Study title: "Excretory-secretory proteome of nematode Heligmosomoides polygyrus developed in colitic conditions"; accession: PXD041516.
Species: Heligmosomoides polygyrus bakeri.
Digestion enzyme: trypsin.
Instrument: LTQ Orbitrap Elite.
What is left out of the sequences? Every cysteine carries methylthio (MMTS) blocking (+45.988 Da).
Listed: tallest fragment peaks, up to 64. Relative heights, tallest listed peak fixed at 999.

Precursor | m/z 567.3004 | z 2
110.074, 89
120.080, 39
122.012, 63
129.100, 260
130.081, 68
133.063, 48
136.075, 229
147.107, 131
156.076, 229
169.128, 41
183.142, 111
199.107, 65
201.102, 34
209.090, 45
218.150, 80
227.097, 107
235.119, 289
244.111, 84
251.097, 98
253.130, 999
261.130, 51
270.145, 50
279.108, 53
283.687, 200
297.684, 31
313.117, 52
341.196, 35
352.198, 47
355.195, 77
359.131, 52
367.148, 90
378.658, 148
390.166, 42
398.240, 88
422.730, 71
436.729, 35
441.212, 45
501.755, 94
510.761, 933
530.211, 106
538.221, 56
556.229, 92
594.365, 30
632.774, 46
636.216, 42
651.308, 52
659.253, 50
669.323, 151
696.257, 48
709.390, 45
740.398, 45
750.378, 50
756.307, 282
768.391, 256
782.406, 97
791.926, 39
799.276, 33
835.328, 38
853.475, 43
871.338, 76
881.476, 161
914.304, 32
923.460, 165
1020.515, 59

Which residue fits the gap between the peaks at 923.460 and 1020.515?
The gap amounts to 97.055; the matching residue is proline (P) at residue mass 97.053.

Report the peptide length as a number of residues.
A total of 11 residues.

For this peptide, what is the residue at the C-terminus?
Histidine, H.

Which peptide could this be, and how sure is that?
LPGGTQDLVPH [confident, 99%]

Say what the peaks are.
immonium H 110.074; y1 156.076; y2-18 235.119; y2 253.130; y3 352.198; internal-PGGTQ 441.212; y10-18^2+ 501.755; y10^2+ 510.761; b7-18 651.308; b7 669.323; b8 782.406; a9 853.475; b9 881.476; y9 923.460; y10 1020.515

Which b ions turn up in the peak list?
b7, b8 and b9.

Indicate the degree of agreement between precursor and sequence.
By calculation the m/z is 567.3011, which means an error of -1.3 ppm.

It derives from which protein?
Thyroglobulin type-1 domain-containing protein (HPBE_LOCUS21807, A0A183GH04), residues 39 to 49.